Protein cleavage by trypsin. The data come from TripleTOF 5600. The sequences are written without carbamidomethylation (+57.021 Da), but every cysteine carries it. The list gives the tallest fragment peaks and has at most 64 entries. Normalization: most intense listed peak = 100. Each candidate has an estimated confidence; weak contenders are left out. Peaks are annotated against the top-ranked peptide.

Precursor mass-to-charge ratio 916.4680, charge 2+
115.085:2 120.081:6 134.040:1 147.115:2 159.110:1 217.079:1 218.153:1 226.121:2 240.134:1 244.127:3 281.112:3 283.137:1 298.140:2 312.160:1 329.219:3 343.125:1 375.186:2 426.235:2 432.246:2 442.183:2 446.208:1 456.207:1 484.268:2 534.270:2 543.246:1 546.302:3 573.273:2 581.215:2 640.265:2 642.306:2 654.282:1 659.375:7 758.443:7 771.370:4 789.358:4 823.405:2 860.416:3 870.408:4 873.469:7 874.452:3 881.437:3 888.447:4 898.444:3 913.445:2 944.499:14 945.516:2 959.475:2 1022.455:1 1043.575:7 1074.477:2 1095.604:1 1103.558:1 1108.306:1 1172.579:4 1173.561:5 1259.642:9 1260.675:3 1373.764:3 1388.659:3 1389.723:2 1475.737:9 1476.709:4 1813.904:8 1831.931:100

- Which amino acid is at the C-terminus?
  Residue: lysine (K).

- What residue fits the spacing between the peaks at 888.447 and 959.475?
  That is a gap of 71.028, so it matches alanine (A) (residue mass 71.037).

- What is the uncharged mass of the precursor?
  Taking the proton mass 1.00728 off the m/z and then multiplying by 2 gives 1830.921 Da.

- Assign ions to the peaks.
  147.115: y1; 218.153: y2; 432.246: y4; 659.375: y6; 758.443: y7; 873.469: y8; 944.499: y9; 1043.575: y10; 1259.642: y12; 1475.737: y14; 823.405: y16++; 244.127: b3; 789.358: b8; 888.447: b9; 959.475: b10; 1074.477: b11; 1173.561: b12; 226.121: b3-H2O; 426.235: b5-H2O; 642.306: b7-H2O; 870.408: b9-H2O; 159.110: a2; 1831.931: prec

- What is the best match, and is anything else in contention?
  VSGLSESEVADVLNDVAK - 0.99

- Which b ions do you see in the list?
  b3, b8, b9, b10, b11 and b12.

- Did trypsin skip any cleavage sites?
  None were missed.

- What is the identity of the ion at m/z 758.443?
  Assignment for m/z 758.443: y7, i.e. the last 7 residues (VLNDVAK), charge 1+.